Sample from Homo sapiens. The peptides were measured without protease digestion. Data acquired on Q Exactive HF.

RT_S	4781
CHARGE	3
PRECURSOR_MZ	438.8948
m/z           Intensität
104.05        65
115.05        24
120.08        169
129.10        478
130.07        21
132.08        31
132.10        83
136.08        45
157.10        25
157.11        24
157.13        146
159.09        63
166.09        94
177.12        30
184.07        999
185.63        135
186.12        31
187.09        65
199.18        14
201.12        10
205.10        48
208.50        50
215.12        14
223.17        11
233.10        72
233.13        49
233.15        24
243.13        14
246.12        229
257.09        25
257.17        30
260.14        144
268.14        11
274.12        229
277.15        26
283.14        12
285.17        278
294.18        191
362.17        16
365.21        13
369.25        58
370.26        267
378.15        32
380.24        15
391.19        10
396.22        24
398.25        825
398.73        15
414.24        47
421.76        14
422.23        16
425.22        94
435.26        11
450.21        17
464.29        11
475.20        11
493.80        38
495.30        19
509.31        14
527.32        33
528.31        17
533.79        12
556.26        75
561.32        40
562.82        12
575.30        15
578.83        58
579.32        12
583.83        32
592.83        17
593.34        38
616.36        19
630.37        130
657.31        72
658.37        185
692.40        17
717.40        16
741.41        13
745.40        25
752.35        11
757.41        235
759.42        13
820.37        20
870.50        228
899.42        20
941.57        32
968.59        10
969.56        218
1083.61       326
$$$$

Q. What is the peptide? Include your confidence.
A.
1) RQIPYTMMKF 99%

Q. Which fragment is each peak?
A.
166.09: y1
294.18: y2
425.22: y3
556.26: y4
657.31: y5
820.37: y6
285.17: b2
398.25: b3
495.30: b4
658.37: b5
759.42: b6
575.30: b9++
277.15: y2-NH3
899.42: y7-H2O
450.21: y7-H2O++
268.14: b2-NH3
380.24: b3-H2O
741.41: b6-H2O
257.17: a2
370.26: a3
630.37: a5
362.17: internal PYT
391.19: internal MMK
752.35: internal PYTMMK
104.05: imm. M
120.08: imm. F
136.08: imm. Y

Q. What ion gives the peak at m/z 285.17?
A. The peak at m/z 285.17 is assigned to b2, which represents the first 2 residues (RQ), charge 1+.